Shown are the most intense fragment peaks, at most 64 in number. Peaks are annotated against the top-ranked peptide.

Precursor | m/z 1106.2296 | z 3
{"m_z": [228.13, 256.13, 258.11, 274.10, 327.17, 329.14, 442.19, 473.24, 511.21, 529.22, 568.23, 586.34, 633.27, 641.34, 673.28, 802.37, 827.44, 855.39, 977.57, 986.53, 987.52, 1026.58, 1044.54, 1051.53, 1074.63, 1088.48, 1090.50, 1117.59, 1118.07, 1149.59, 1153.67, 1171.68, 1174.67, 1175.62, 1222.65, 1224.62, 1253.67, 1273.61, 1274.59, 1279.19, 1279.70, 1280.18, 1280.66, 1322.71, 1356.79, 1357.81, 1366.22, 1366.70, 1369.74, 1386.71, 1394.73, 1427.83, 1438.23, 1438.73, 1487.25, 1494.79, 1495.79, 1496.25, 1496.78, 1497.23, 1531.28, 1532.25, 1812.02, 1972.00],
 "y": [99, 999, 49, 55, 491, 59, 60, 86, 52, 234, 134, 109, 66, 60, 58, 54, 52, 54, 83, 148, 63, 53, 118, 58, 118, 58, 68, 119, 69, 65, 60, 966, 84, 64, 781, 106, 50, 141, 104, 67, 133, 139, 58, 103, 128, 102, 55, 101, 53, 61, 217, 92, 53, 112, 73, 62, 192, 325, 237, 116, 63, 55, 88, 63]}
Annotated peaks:
internal PLFD	473.24
y11++	586.34
internal PLFDC(cam)	633.27
internal PTWAGK	641.34
b10-H2O+	855.39
y9+	977.57
y18++	986.53
y30+++	1044.54
y10+	1074.63
y20++	1117.59
y11-H2O+	1153.67
y11+	1171.68
y22++	1222.65
y23++	1279.19
y23++ M+1	1279.70
y24++	1322.71
y13+	1356.79
y25++	1366.22
y26++	1394.73
y14+	1427.83
y27++	1438.23
y27++ M+1	1438.73
y17+	1812.02
Suggested sequence: (carb)-AAAANSGSSLPLFDC(cam)PTWAGKPPPGLHLDVVK - 0.90
Modified residues: carbamylation on the N-terminus and carbamidomethylation on C15 | Calculated monoisotopic mass: 3315.6710 Da | Precursor mass error: -1.2 ppm | Intensity explained: 43% | Cleavages seen: 15 of 31 | Residues the ladder does not order: A1-A2, A3-N5, P11-L12, F13-D14, P16-W18, G20-K21, P24-K32

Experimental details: Derived from Homo sapiens. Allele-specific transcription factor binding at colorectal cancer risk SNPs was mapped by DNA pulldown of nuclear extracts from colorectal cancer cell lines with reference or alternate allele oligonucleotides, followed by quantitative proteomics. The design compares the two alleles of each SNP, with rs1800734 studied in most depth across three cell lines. Recorded for this sample: strain: LoVo. Protease: trypsin. Fragmentation used: HCD.